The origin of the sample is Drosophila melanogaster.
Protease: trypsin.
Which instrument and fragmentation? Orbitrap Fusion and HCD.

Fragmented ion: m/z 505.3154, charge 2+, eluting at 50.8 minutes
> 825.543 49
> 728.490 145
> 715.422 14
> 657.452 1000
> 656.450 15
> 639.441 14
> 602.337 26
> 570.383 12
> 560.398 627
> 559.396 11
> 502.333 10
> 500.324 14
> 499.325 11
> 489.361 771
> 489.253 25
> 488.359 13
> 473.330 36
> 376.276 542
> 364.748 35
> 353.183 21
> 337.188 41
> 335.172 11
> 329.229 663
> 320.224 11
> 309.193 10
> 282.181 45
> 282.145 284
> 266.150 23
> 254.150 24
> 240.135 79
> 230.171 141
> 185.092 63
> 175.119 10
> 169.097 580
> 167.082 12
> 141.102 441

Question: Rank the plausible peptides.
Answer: [Acetyl]-AAPAPALK[TMT6plex] - 99%

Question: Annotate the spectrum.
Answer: 141.10: internal AP-CO, 167.08: b2-H2O, 169.10: internal AP, 185.09: b2, 230.17: intact tag, 240.14: internal APA, 254.15: a3, 266.15: internal PAP, 282.15: b3, 282.18: internal PAL, 329.23: y4++, 335.17: b4-H2O, 337.19: internal APAP, 353.18: b4, 364.75: y5++, 376.28: y1, 489.36: y2, 560.40: y3, 639.44: y4-H2O, 657.45: y4, 728.49: y5, 825.54: y6

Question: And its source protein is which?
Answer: MIP21378p (D5AEL7), residues 2 to 9; number of other genes with the same peptide: 1.

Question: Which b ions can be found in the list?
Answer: b2, b3 and b4.